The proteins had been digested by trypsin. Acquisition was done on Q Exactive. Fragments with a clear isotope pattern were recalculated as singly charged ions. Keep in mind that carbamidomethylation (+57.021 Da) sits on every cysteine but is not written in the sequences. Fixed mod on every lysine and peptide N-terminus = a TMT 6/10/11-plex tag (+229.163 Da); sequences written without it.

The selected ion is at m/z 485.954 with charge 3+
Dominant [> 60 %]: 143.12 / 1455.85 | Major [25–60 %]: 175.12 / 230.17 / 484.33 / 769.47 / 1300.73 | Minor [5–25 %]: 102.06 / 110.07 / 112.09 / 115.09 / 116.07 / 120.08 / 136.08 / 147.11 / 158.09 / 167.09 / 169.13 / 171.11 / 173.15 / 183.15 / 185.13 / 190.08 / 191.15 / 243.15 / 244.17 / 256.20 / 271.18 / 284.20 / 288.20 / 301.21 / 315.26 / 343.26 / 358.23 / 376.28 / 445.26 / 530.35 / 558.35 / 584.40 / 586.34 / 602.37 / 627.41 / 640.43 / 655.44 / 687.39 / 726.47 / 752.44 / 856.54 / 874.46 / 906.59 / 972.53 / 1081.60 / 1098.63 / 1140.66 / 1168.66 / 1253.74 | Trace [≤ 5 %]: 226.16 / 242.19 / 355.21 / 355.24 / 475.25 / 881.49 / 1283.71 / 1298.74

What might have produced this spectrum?
QSLEERPVLR, probability 99%

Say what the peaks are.
102.06 -> imm E | 112.09 -> imm R-NH3 | 158.09 -> y1-NH3 | 175.12 -> y1 | 230.17 -> tag ion | 271.18 -> y2-NH3 | 288.20 -> y2 | 358.23 -> b1 | 445.26 -> b2 | 484.33 -> y4 | 530.35 -> a3 | 558.35 -> b3 | 640.43 -> y5 | 687.39 -> b4 | 752.44 -> y6-NH3 | 769.47 -> y6 | 881.49 -> y7-NH3 | 972.53 -> b6 | 1081.60 -> y9-NH3 | 1098.63 -> y9 | 1140.66 -> a8 | 1168.66 -> b8 | 1455.85 -> parent

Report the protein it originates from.
GntR family transcriptional regulator (H16_B0054, Q0K564), residues 160 to 169.

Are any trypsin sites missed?
No missed cleavages.

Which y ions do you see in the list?
y1, y2, y4, y5, y6 and y9.